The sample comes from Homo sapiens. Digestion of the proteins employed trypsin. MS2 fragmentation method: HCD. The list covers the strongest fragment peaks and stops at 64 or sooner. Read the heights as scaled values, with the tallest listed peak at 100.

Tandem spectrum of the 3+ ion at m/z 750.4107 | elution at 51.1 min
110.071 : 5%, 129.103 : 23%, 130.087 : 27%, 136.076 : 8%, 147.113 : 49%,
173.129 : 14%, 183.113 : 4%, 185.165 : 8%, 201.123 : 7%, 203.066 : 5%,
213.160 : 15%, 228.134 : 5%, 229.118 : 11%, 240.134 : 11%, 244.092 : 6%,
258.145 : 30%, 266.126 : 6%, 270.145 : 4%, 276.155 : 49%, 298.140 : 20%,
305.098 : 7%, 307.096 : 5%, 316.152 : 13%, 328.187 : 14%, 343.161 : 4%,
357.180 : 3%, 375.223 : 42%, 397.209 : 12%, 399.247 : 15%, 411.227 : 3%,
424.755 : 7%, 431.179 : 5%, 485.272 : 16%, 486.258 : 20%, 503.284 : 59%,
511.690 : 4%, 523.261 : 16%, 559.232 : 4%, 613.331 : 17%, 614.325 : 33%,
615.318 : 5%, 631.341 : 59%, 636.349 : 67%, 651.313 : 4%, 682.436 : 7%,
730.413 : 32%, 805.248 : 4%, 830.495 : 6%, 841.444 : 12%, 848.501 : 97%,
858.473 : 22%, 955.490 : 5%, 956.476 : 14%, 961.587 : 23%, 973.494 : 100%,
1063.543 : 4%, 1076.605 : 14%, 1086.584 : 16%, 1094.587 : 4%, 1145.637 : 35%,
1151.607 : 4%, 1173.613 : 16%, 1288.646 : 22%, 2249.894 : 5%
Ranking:
#1 HQGSIIIVIDSIDQVQQVEK	99%
Modified residues: none | Precursor mass error: +1.8 ppm | Taxon: Homo sapiens | Precursor neutral mass: 2248.210 Da
Annotation:
- immonium H, 110.07
- y1-H2O, 129.10
- y1-NH3, 130.09
- y1, 147.11
- int. SI-CO, 173.13
- int. SI-H2O, 183.11
- int. IV-CO, 185.17
- int. SI, 201.12
- int. DS, 203.07
- int. IV, 213.16
- int. QV, 228.13
- int. ID, 229.12
- int. DQ, 244.09
- y2-H2O, 258.15
- b2, 266.13
- y2, 276.16
- int. IDS-H2O, 298.14
- int. IDS, 316.15
- int. VID, 328.19
- int. DQV, 343.16
- int. IDQ, 357.18
- y3, 375.22
- b8 2+, 424.76
- int. DSID, 431.18
- y4-H2O, 485.27
- y4-NH3, 486.26
- y4, 503.28
- b5, 523.26
- y5-H2O, 613.33
- y5-NH3, 614.33
- y5, 631.34
- b6, 636.35
- y6, 730.41
- b8-H2O, 830.50
- y7-NH3, 841.44
- b8, 848.50
- y7, 858.47
- y8-H2O, 955.49
- y8-NH3, 956.48
- b9, 961.59
- y8, 973.49
- b10, 1076.61
- y9, 1086.58
- b11-H2O, 1145.64
- y10, 1173.61
- y11, 1288.65